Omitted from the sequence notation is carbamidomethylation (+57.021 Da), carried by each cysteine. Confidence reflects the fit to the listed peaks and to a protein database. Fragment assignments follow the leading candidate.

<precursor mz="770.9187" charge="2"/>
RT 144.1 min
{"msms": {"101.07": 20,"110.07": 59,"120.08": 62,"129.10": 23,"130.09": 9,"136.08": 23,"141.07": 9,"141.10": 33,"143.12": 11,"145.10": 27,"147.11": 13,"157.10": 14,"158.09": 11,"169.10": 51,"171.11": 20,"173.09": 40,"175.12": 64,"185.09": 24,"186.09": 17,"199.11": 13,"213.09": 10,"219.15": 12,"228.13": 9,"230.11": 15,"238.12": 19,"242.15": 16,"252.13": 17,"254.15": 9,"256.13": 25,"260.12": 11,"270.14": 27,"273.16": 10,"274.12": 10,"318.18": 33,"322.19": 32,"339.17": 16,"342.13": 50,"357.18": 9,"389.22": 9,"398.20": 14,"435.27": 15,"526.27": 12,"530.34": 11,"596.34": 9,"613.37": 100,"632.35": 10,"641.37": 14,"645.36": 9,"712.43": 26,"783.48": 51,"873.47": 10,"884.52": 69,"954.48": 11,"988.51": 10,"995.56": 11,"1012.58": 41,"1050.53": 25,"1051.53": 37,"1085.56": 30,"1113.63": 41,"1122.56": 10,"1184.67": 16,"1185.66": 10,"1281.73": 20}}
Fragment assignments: y5 (613.37), y8 (884.52), y1 (175.12), y7 (783.48), y10 (1113.63), y9 (1012.58), b2 (173.09), a2 (145.10), internal-PAT (270.14), y6 (712.43), internal-ASP (256.13), Q immonium (101.07), y12 (1281.73), internal-ASP-H2O (238.12), internal-PAT-H2O (252.13), y11 (1184.67), b4-H2O (339.17), internal-PATQ (398.20), y12++ (641.37), y9-NH3 (995.56), y1-NH3 (158.09), b3 (260.12), y12-H2O++ (632.35), b4 (357.18), y5-NH3 (596.34)
Peptide: TASPATQTAVPLLDR
Certainty: 99%
Modifications: none
Error: -1.8 ppm
Share of listed intensity explained: 47%
Protein match: Class II glutamine amidotransferase (L490_4662, A0ABR4RL81)
Protein positions: 480-494
Observed mass: 1539.823 Da

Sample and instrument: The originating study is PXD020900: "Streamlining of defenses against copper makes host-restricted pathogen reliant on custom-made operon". Organism(s): Bordetella bronchiseptica. The sample was digested using trypsin. Instrument of acquisition: Q Exactive.